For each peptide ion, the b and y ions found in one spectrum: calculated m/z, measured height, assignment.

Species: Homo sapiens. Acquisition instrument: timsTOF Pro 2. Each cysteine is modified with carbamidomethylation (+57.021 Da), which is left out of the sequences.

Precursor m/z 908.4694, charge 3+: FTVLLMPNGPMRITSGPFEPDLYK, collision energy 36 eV
[
249.123, 165 "b2+"
310.176, 119 "y2+"
348.192, 315 "b3+"
423.260, 226 "y3+"
461.276, 383 "b4+"
504.755, 171 "y8++"
533.266, 185 "y9++"
574.360, 455 "b5+"
627.306, 162 "y11++"
635.340, 165 "y5+"
679.360, 262 "b12++"
705.400, 228 "b6+"
735.902, 159 "b13++"
761.899, 110 "y13++"
764.383, 151 "y6+"
786.425, 127 "b14++"
802.453, 75 "b7+"
827.419, 232 "y14++"
829.941, 122 "b15++"
858.452, 127 "b16++"
875.945, 262 "y15++"
904.456, 174 "y16++"
916.496, 124 "b8+"
961.477, 102 "y17++"
973.518, 69 "b9+"
980.513, 140 "b18++"
1008.504, 280 "y8+"
1010.004, 1000 "y18++"
1045.034, 168 "b19++"
1065.525, 17 "y9+"
1075.524, 487 "y19++"
1132.066, 317 "y20++"
1151.074, 177 "b21++"
1152.557, 220 "y10+"
1188.608, 94 "y21++"
1238.142, 181 "y22++"
1253.605, 68 "y11+"
1288.666, 190 "y23++"
1289.148, 163 "b23++"
1470.796, 63 "b13+"
]

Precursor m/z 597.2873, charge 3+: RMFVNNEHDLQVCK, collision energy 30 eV
[
307.143, 382 "y2+"
324.668, 299 "b5++"
406.212, 386 "y3+"
435.217, 421 "b3+"
450.224, 721 "y7++"
514.740, 287 "b8++"
514.745, 520 "y8++"
534.270, 536 "y4+"
534.286, 496 "b4+"
571.767, 335 "y9++"
572.254, 819 "b9++"
628.788, 394 "y10++"
628.796, 567 "b10++"
647.354, 307 "y5+"
648.329, 488 "b5+"
678.322, 386 "y11++"
692.825, 599 "b11++"
742.359, 461 "b12++"
751.856, 370 "y12++"
762.372, 362 "b6+"
762.381, 390 "y6+"
817.377, 87 "y13++"
822.375, 386 "b13++"
891.414, 157 "b7+"
899.440, 1000 "y7+"
1028.483, 315 "y8+"
1143.500, 382 "b9+"
]

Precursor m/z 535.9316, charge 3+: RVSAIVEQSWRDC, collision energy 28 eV
[
414.246, 289 "b4+"
527.330, 906 "b5+"
626.398, 711 "b6+"
636.256, 516 "y4+"
723.288, 1000 "y5+"
755.441, 547 "b7+"
851.346, 250 "y6+"
980.389, 484 "y7+"
1079.458, 719 "y8+"
]

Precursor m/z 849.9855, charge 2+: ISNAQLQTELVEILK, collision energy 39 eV
[
373.281, 795 "y3+"
386.203, 418 "b4+"
502.324, 812 "y4+"
514.262, 172 "b5+"
627.346, 877 "b6+"
714.476, 1000 "y6+"
856.452, 631 "b8+"
944.566, 213 "y8+"
1072.625, 361 "y9+"
1185.709, 549 "y10+"
1313.767, 475 "y11+"
]

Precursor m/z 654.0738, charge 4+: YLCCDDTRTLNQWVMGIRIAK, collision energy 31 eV
[
277.155, 428 "b2+"
394.744, 500 "y7++"
437.185, 284 "b3+"
487.335, 340 "y4+"
542.713, 468 "b8++"
593.237, 552 "b9++"
600.419, 360 "y5+"
657.441, 356 "y6+"
658.369, 516 "y11++"
706.800, 560 "b11++"
712.243, 160 "b5+"
714.911, 368 "y12++"
770.830, 536 "b12++"
788.481, 1000 "y7+"
863.869, 372 "b13++"
887.549, 384 "y8+"
1073.629, 544 "y9+"
1089.051, 296 "y18++"
1298.550, 112 "b10+"
1412.593, 172 "b11+"
]

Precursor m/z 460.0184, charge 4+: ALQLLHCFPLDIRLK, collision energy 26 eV
[
427.777, 920 "y7++"
529.382, 504 "y4+"
581.326, 1000 "y9++"
644.409, 637 "y5+"
854.546, 416 "y7+"
1001.614, 788 "y8+"
]

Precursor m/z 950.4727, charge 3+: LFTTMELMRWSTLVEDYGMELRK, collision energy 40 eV
[
261.160, 960 "b2+"
416.298, 401 "y3+"
448.737, 1000 "y7++"
463.255, 428 "b4+"
545.341, 309 "y4+"
562.286, 816 "b9++"
570.771, 980 "y9++"
594.296, 974 "b5+"
620.306, 704 "y10++"
723.338, 204 "b6+"
727.371, 66 "y12++"
733.403, 888 "y6+"
749.365, 66 "b12++"
805.907, 947 "b13++"
836.422, 164 "b7+"
855.441, 447 "b14++"
863.927, 980 "y14++"
896.466, 684 "y7+"
941.978, 704 "y15++"
977.476, 395 "b16++"
1064.040, 895 "y17++"
1123.564, 790 "b9+"
1128.561, 684 "y18++"
1140.535, 454 "y9+"
1194.081, 960 "y19++"
1239.604, 401 "y10+"
1295.129, 803 "y21++"
1309.643, 697 "b10+"
1352.153, 382 "b22++"
1352.688, 546 "y11+"
1368.663, 540 "y22++"
1497.723, 559 "b12+"
]

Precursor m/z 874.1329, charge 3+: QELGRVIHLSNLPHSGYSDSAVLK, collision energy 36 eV
[
430.302, 83 "y4+"
517.334, 910 "y5+"
567.325, 69 "b10++"
584.315, 241 "b5+"
624.346, 269 "b11++"
630.815, 807 "y12++"
680.888, 952 "b12++"
687.357, 766 "y13++"
729.415, 697 "b13++"
797.944, 952 "b14++"
841.460, 642 "b15++"
844.436, 1000 "y16++"
939.478, 662 "y9+"
1046.611, 338 "b9+"
1131.567, 821 "b21++"
1163.569, 262 "y11+"
1260.622, 310 "y12+"
]